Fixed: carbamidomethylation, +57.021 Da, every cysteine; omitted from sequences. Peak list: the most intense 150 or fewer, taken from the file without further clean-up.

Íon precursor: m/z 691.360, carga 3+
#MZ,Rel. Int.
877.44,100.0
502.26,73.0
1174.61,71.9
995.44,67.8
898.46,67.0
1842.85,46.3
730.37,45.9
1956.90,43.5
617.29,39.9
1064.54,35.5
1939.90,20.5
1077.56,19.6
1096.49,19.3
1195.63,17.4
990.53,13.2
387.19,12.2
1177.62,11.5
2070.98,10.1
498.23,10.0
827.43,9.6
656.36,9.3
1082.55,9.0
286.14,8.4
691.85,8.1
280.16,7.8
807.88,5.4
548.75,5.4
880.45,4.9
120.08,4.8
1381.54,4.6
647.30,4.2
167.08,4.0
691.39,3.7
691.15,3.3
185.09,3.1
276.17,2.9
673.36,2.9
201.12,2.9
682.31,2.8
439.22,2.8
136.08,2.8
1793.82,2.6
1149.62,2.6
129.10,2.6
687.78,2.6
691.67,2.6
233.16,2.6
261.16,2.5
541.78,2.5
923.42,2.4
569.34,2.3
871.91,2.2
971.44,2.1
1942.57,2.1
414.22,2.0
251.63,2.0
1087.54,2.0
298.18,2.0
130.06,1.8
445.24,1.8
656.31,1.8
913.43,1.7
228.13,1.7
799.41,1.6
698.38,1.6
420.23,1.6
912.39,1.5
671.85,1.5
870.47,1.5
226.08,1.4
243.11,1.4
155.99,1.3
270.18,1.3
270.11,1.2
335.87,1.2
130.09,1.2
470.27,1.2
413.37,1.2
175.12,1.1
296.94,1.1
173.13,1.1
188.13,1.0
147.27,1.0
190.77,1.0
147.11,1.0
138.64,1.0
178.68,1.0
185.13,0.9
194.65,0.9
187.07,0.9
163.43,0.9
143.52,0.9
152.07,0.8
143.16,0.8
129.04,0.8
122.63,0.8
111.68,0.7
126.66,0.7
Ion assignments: immonium F 120.08, internal PS-H2O 167.08, internal SI-CO 173.13, y1 175.12, internal PS 185.09, internal SI 201.12, b2-NH3 226.08, internal IF-CO 233.16, b2 243.11, y4^2 251.63, internal IF 261.16, y2 276.17, internal PSI-H2O 280.16, internal PSI 298.18, b7^2 414.22, y7^2 439.22, internal PSIF 445.24, b4 470.27, y4 502.26, b10^2 541.78, b5 569.34, y5 617.29, b12^2 671.85, internal PSIFLD 673.36, b6 698.38, y6 730.37, b7 827.43, a8 870.47, y7 877.44, b8-H2O 880.45, b8 898.46, y8 990.53, b10-H2O 1064.54, y9 1077.56, b10 1082.55, y10 1174.61, b11-H2O 1177.62, b11 1195.63
Suggested sequence: NQKVVEEAPSIFLDPETR (prob. 99%)
Mods: none | Calculated monoisotopic mass: 2071.0586 Da | Explained intensity: 62% | Cleavages seen: 14 of 17 | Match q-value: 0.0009 | Observed mass: 2071.058 Da

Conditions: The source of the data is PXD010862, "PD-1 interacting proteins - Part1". Derived from Mus musculus. Sample details: material: CD4+ effector T cells; extract: Strep-Tactin affinity purification of PD-1 complexes. Protein cleavage by trypsin. Instrument used: Orbitrap Fusion Lumos. Peaks come from MaxQuant's processed lists, in which most multiply charged fragments are given as 1+.